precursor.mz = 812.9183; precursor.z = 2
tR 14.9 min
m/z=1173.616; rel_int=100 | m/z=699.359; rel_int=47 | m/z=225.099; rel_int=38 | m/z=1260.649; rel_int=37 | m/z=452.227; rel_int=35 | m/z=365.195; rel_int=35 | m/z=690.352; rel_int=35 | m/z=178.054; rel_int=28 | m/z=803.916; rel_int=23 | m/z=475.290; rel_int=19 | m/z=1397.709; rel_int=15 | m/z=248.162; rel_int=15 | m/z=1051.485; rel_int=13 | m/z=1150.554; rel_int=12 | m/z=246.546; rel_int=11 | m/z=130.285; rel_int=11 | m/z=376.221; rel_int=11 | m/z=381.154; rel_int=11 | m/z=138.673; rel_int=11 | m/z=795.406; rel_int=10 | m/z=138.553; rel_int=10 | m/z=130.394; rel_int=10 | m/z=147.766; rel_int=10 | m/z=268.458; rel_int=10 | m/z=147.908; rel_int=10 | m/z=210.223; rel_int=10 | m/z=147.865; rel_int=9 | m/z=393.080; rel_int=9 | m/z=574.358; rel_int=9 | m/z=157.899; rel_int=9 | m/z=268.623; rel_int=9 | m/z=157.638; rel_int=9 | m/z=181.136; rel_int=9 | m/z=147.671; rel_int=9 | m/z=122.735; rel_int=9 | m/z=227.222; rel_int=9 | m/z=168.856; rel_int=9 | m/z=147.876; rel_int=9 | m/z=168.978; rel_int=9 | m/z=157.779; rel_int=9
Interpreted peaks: 248.162 y2 +TK, 376.221 y3 +Q, 475.290 y4 +V, 574.358 y5 +V, 1173.616 y11, 1260.649 y12 +S, 1397.709 y13 +H, 699.359 y13^2, 365.195 b3 +VQH, 452.227 b4 +S, 1051.485 b10, 1150.554 b11 +V, 690.352 y13-H2O^2, 803.916 precursor-H2O^2, 225.099 int. HS
Likeliest peptide: VQHSPSSDNVVVQTK (prob. 99%)
Elemental formula: C68H113N21O25; Precursor error: +0.2 ppm; Share of listed intensity explained: 63%; Cleavages seen: 7 of 14; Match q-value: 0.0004; Precursor neutral mass: 1623.822 Da; Order taken from the database: V1-Q2, P5-V10, T14-K15

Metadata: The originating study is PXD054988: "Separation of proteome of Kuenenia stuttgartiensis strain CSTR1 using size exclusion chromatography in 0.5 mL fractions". Species: Candidatus Kuenenia stuttgartensis. Conditions of this sample: run type: fraction series; strain: CSTR1; material: cell extract; extract: size exclusion fraction F4 (0.5 mL); fraction: F4. The proteins were cleaved with trypsin. Instrument: Orbitrap Fusion (fragmentation by HCD).